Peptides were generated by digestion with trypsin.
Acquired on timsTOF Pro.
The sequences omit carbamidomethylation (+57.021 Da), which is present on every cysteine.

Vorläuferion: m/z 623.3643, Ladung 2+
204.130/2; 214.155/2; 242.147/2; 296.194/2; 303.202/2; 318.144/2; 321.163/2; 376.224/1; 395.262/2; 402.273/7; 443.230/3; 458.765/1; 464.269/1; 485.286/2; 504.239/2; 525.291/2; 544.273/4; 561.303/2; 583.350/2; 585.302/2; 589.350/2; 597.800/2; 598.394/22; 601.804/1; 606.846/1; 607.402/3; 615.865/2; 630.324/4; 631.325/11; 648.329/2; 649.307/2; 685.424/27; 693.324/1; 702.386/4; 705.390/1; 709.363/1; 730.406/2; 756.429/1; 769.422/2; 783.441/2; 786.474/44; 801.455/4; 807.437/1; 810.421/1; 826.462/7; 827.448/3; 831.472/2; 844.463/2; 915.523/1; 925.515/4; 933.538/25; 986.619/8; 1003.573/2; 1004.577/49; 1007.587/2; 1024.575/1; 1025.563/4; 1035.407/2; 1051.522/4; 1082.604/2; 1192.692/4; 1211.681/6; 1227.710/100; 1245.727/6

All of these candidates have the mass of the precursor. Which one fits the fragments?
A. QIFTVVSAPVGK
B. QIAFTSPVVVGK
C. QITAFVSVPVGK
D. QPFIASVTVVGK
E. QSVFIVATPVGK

Best fit: B
For the b and y ions, the match counts are 3 for A, 11 for B, 5 for C, 3 for D and 1 for E.

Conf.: 99%
Assigned peaks: 214.155 a2, 242.147 b2, 296.194 int(PVV), 303.202 y3, 395.262 int(PVVV), 402.273 y4, 443.230 b4-NH3, 458.765 y9-NH3(2+), 544.273 b5-NH3, 561.303 b5, 598.394 y6, 630.324 b6-H2O, 648.329 b6, 685.424 y7, 786.474 y8, 844.463 b8, 915.523 y9-H2O, 925.515 b9-H2O, 933.538 y9, 1004.577 y10, 1024.575 b10-H2O, 1025.563 b10-NH3, 1082.604 b11-NH3, 1245.727 parent